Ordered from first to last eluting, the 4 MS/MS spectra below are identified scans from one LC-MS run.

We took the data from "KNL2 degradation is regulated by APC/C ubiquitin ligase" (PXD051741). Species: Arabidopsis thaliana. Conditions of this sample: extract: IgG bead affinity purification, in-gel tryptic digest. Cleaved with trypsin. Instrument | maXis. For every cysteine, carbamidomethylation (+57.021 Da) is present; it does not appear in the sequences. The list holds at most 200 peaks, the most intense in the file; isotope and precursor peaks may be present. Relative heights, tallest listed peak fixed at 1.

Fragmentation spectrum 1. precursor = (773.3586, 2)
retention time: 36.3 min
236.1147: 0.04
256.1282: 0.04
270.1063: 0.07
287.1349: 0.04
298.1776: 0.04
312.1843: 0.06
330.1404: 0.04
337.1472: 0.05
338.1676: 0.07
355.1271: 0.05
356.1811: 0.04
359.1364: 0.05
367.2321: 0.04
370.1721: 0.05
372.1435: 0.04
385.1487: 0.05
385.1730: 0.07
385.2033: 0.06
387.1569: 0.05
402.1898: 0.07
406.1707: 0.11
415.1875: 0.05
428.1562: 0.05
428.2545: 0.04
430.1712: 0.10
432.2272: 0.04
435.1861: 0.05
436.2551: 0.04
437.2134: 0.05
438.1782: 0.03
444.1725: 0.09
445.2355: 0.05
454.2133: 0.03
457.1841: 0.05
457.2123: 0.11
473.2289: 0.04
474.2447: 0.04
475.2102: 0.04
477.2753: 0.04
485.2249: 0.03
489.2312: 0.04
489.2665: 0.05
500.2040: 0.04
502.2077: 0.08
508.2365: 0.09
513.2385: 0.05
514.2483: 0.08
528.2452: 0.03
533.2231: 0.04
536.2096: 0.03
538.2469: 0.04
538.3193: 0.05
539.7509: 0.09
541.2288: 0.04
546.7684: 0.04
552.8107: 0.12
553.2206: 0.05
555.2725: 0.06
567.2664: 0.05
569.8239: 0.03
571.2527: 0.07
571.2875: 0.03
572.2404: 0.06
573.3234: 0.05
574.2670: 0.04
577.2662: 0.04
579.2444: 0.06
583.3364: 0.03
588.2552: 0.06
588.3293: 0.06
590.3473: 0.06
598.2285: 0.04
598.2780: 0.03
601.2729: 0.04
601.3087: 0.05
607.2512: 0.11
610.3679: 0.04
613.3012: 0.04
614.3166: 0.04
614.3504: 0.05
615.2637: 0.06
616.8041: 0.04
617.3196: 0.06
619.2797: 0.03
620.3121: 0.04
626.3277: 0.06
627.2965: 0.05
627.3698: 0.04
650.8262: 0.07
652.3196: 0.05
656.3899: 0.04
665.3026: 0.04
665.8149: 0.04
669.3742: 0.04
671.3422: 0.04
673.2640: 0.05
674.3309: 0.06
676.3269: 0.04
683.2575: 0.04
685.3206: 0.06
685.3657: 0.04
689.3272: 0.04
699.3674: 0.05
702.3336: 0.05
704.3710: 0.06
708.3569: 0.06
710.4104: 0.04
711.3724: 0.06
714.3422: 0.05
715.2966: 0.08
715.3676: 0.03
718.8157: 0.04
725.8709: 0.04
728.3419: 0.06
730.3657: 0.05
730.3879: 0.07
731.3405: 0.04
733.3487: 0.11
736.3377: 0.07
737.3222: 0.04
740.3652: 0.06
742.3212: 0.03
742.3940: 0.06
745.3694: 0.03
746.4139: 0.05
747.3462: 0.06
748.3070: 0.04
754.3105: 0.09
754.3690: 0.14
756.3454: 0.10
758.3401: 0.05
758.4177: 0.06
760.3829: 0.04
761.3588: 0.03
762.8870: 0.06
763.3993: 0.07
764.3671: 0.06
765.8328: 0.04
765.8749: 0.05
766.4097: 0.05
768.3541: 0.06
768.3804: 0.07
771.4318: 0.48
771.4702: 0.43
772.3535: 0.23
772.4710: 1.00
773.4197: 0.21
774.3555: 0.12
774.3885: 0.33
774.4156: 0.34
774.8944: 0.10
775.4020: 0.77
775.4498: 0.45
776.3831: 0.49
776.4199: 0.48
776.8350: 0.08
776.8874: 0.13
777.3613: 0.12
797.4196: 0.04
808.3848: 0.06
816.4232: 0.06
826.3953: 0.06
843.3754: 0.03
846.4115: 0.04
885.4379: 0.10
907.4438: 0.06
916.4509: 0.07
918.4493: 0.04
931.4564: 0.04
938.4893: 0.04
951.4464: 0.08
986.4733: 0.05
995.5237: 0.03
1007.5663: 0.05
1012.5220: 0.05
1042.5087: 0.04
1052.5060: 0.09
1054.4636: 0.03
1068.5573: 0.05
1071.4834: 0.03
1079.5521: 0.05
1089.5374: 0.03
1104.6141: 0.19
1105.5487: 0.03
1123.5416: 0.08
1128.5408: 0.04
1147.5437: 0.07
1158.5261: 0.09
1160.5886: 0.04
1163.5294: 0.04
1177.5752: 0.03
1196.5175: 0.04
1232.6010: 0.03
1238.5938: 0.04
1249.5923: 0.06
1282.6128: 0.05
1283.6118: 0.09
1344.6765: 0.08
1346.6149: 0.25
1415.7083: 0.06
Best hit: AQSTGDTISLDYM[+15.9949]K
ID confidence: 0.90
Formula: C64H104N16O26S
Cleavages seen: 8 of 13
Observed mass: 1544.703 Da
Peaks accounted for: 270.1063 is b3-NH3 | 287.1349 is b3 | 370.1721 is b4-H2O | 457.2123 is y3 | 485.2249 is y8-NH3 2+ | 508.2365 is y4-CH4SO | 571.2527 is y10-NH3 2+ | 572.2404 is y4 | 665.3026 is y12-NH3 2+ | 685.3206 is y5 | 708.3569 is y6-CH4SO | 756.3454 is b8-H2O | 843.3754 is b9-H2O | 885.4379 is y7 | 986.4733 is y8 | 1071.4834 is b11-H2O | 1158.5261 is y10 | 1282.6128 is y12-CH4SO | 1346.6149 is y12

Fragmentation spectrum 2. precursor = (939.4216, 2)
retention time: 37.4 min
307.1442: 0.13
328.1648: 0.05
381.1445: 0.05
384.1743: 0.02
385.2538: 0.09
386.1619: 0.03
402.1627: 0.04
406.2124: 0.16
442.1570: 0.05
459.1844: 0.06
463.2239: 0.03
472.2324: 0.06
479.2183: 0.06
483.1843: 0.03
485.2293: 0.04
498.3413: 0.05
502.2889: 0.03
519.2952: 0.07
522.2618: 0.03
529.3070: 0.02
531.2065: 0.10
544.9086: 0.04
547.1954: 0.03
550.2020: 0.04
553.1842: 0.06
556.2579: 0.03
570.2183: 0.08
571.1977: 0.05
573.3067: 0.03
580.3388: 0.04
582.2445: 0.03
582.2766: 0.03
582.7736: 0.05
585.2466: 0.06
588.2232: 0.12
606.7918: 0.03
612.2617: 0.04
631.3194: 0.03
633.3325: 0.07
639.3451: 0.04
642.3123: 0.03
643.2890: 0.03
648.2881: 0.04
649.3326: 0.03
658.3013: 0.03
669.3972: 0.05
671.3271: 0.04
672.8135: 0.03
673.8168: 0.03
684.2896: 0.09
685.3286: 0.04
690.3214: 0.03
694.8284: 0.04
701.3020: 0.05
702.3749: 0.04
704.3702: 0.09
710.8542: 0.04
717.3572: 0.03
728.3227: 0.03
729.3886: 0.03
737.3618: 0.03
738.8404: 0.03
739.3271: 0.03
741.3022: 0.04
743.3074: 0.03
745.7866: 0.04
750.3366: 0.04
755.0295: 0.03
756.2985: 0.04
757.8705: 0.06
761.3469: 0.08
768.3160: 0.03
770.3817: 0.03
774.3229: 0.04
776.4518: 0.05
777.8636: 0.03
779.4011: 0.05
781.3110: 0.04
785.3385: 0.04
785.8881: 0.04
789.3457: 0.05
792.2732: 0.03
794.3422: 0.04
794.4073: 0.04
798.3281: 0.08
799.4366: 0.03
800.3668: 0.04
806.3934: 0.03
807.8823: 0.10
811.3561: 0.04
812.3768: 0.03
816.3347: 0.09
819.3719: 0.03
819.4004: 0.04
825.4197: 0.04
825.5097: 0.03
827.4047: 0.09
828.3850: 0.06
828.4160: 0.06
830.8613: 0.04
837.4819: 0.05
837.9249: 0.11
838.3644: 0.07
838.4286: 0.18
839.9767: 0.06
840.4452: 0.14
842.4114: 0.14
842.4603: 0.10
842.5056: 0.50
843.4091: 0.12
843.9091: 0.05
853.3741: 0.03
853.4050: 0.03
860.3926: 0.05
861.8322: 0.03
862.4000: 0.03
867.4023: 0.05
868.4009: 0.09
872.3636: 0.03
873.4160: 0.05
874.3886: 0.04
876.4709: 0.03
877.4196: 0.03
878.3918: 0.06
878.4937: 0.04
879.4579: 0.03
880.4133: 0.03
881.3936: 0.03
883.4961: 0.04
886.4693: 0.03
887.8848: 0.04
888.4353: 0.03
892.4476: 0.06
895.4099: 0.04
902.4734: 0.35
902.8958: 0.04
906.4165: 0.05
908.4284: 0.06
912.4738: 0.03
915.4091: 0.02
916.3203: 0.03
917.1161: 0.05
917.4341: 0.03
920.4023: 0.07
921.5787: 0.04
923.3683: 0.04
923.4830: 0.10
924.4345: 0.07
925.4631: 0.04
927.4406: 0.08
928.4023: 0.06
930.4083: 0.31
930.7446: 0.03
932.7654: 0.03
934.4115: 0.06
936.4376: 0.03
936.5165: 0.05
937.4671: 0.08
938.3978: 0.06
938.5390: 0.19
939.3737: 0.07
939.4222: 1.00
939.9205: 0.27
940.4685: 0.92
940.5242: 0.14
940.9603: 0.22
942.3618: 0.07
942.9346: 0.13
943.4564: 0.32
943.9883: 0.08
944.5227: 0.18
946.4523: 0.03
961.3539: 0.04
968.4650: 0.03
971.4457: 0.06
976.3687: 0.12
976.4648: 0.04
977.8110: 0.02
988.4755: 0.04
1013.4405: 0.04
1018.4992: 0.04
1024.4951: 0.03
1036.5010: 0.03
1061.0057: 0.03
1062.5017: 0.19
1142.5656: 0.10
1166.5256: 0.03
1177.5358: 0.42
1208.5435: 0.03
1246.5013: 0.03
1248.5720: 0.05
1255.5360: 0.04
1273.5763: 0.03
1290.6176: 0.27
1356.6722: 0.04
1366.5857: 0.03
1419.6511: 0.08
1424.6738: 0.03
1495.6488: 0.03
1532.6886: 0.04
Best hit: SEAGNELDCPTANLVCK
ID confidence: 0.99
Formula: C75H124N22O30S2
Cleavages seen: 10 of 16
Observed mass: 1876.829 Da
Peaks accounted for: 307.1442 is y2 | 406.2124 is y3 | 442.1570 is b5-NH3 | 459.1844 is b5 | 519.2952 is y4 | 570.2183 is b6-H2O | 571.1977 is b6-NH3 | 588.2232 is b6 | 633.3325 is y5 | 684.2896 is b7-NH3 | 701.3020 is b7 | 704.3702 is y6 | 798.3281 is b8-H2O | 816.3347 is b8 | 902.4734 is y8 | 930.4083 is prec-H2O 2+ | 939.4222 is prec 2+ | 939.9205 is prec 2+ M+1 | 976.3687 is b9 | 1062.5017 is y9 | 1177.5358 is y10 | 1273.5763 is y11-NH3 | 1290.6176 is y11 | 1419.6511 is y12

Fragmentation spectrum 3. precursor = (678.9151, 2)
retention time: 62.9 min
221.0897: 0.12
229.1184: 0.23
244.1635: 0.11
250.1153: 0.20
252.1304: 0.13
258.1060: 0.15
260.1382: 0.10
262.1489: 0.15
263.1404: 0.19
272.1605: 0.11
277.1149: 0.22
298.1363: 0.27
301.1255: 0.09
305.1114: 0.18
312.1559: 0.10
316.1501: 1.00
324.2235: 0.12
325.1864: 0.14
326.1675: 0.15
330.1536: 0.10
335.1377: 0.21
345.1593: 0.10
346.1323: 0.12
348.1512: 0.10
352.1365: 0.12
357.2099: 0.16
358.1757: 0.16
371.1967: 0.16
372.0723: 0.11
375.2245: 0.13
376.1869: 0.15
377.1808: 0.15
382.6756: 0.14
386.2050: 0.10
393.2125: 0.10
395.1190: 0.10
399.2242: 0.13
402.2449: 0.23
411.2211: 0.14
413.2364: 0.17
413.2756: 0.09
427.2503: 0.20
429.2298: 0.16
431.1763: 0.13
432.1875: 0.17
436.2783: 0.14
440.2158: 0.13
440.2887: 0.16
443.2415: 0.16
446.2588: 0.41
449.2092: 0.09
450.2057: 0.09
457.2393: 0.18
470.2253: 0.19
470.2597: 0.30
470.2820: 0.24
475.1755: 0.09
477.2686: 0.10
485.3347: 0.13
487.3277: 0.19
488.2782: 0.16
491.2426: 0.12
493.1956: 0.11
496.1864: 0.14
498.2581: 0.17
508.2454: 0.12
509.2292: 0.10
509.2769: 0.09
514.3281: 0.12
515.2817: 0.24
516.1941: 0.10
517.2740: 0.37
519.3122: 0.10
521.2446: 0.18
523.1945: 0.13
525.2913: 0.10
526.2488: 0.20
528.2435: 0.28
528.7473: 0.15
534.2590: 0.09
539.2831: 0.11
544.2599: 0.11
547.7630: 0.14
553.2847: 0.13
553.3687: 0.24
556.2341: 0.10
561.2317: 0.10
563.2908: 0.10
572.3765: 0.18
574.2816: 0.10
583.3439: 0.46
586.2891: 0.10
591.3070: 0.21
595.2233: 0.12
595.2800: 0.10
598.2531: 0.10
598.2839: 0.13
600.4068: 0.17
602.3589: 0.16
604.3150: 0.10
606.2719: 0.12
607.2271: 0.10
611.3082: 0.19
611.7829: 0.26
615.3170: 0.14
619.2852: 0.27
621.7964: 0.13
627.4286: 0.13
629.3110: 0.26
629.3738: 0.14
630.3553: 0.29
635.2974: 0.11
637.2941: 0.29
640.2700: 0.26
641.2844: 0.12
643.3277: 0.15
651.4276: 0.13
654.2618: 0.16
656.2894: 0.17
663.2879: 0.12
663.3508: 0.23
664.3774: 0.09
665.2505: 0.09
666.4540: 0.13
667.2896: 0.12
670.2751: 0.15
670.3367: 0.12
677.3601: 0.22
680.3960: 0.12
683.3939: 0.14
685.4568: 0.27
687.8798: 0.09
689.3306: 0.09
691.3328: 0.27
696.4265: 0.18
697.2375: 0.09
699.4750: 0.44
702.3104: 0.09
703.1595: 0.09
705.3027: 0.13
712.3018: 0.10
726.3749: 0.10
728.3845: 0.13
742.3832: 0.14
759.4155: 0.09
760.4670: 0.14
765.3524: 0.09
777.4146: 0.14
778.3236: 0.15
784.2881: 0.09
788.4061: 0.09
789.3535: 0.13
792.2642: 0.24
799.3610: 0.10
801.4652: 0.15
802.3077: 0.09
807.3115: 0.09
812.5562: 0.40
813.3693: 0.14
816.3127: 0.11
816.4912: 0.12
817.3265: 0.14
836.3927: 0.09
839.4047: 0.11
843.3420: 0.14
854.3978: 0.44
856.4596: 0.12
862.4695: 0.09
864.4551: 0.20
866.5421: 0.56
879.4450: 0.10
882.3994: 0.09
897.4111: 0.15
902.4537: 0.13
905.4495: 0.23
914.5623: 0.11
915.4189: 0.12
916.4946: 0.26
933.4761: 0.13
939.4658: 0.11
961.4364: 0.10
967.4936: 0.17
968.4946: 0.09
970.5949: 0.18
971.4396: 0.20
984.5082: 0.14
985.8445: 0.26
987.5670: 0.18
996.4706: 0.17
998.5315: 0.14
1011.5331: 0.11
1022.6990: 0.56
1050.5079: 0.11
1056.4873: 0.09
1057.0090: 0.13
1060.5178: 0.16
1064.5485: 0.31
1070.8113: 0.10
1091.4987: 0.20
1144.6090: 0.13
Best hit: YGNPIIVLNLIK
ID confidence: 0.90
Formula: C65H109N15O16
Cleavages seen: 7 of 11
Observed mass: 1355.816 Da
Peaks accounted for: 221.0897 is b2 | 335.1377 is b3 | 432.1875 is b4 | 487.3277 is y4 | 528.2435 is b5-NH3 | 600.4068 is y5 | 699.4750 is y6 | 812.5562 is y7 | 1022.6990 is y9

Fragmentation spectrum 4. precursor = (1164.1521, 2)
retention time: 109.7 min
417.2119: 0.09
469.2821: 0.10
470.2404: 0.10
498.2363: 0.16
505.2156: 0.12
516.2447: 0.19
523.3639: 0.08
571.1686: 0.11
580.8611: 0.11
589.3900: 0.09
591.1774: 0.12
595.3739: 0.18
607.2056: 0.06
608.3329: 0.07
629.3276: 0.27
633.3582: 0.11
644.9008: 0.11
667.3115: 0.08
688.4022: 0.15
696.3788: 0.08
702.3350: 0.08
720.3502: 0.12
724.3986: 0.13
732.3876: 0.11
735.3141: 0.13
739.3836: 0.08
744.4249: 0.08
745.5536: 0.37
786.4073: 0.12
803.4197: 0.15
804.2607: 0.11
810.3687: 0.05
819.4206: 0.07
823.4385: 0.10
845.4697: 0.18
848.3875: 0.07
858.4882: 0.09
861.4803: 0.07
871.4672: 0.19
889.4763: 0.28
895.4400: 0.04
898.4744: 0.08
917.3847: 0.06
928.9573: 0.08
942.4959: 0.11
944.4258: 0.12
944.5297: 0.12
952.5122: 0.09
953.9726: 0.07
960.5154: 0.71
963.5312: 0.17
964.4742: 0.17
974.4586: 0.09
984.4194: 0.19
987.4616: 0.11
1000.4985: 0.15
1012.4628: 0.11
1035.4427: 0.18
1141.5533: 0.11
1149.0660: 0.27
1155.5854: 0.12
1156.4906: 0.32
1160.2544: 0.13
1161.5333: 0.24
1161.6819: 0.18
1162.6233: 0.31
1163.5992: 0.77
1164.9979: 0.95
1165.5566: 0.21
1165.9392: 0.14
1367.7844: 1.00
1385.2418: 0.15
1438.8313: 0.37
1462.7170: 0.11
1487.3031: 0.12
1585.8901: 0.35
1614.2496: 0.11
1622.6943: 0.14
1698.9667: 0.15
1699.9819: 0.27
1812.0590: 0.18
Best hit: DLTWILFAPNLVVLLIEDSR
ID confidence: 0.90
Formula: C110H175N25O30
Cleavages seen: 8 of 19
Observed mass: 2326.290 Da
Peaks accounted for: 498.2363 is b4-H2O | 516.2447 is b4 | 629.3276 is b5 | 724.3986 is b6-H2O | 732.3876 is y6 | 845.4697 is y7 | 861.4803 is a7 | 871.4672 is b7-H2O | 889.4763 is b7 | 942.4959 is b8-H2O | 944.5297 is y8 | 960.5154 is b8 | 1367.7844 is y12 | 1438.8313 is y13 | 1585.8901 is y14 | 1698.9667 is y15 | 1699.9819 is y15 M+1 | 1812.0590 is y16